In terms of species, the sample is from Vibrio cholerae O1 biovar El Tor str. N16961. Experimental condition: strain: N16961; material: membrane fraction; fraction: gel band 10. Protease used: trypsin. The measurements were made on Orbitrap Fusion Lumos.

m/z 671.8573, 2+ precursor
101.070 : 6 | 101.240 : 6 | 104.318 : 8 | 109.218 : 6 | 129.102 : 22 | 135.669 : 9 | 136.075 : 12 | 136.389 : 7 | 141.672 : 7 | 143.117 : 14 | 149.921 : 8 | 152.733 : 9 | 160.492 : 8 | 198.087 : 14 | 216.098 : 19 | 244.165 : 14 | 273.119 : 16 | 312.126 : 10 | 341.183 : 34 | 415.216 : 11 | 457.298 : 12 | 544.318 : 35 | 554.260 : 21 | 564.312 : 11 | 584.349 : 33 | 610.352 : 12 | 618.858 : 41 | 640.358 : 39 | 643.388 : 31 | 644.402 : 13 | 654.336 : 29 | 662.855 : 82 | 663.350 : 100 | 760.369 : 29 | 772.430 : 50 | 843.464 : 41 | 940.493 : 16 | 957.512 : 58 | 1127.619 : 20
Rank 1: QSGINAEVSGRPK 0.99
Mods: none
Elemental formula: C55H95N19O20
Intensity explained: 61%
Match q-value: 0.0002
Observed mass: 1341.700 Da
Order taken from the database: Q1-S2, S9-R11, P12-K13
Annotation: a1 at 101.070; y1-18 at 129.102; b2-18 at 198.087; b2 at 216.098; y2 at 244.165; b3 at 273.119; y5 at 544.318; b6-17 at 554.260; y11^2 at 564.312; y6 at 643.388; precursor-18^2 at 662.855; precursor-17^2 at 663.350; y7 at 772.430; y8 at 843.464; y9-17 at 940.493; y9 at 957.512; y11 at 1127.619